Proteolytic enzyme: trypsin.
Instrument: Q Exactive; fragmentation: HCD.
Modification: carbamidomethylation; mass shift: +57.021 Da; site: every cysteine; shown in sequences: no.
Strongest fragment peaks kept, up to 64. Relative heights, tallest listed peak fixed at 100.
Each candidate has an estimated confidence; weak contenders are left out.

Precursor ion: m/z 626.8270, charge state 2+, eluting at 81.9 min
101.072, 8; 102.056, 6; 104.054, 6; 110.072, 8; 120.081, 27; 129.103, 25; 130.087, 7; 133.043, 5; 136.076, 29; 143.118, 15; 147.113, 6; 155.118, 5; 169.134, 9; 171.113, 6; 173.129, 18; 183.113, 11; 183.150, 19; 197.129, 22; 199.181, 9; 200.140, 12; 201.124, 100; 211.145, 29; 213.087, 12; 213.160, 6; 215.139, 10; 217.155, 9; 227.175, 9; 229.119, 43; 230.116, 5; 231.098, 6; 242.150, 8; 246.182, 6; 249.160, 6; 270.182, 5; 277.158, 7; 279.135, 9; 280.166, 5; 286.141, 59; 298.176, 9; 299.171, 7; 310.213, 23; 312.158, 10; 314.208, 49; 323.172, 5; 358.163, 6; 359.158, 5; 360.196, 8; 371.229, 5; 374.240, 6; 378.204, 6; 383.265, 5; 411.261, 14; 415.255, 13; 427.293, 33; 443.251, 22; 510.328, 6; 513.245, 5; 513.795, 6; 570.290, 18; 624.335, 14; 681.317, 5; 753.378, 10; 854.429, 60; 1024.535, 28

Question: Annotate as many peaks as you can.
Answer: 147.113 y1, 246.182 y2, 374.240 y3, 624.335 y5, 753.378 y6, 854.429 y7, 1024.535 y9, 229.119 b2, 286.141 b3, 129.103 y1-H2O, 130.087 y1-NH3, 201.124 a2, 101.072 imm Q, 102.056 imm E, 136.076 imm Y

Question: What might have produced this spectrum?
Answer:
1) DLGITESYQVK (99%)